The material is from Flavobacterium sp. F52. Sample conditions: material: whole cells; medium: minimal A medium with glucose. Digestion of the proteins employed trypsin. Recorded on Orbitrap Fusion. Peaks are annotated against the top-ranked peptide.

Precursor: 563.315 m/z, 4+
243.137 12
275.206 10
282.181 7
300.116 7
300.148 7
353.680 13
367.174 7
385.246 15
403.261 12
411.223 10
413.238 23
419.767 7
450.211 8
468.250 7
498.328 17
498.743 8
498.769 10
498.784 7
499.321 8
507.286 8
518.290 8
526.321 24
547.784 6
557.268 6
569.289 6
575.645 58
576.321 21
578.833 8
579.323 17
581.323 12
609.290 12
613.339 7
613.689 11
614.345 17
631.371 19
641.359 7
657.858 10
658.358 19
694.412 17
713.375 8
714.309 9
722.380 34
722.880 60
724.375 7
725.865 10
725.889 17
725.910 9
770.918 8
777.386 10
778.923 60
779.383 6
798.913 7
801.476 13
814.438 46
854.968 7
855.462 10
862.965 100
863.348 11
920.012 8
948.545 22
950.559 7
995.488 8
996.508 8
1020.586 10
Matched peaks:
y2: 275.206
y3: 403.261
y4: 518.290
y5: 631.371
y7: 801.476
y8: 948.545
y11++: 614.345
y12++: 657.858
y13++: 722.380
y14++: 778.923
y15++: 814.438
y16++: 862.965
y16+++: 575.645
y17+++: 613.339
b4: 413.238
b5: 526.321
b7: 694.412
y13-H2O++: 713.375
a4: 385.246
a5: 498.328
internal IPA: 282.181
internal PAIE: 411.223
internal PAIESA: 569.289
Proposed peptide: LEGIIPAIESAHAFAVLDQKK
Estimated confidence: very high, 99%
Modifications: none
Elemental formula: C103H168N26O30
Share of listed intensity explained: 55%
Cleavages seen: 13 of 20
Measured neutral mass: 2249.231 Da
Residues the ladder does not order: L1-I4, A11-A13, A15-V16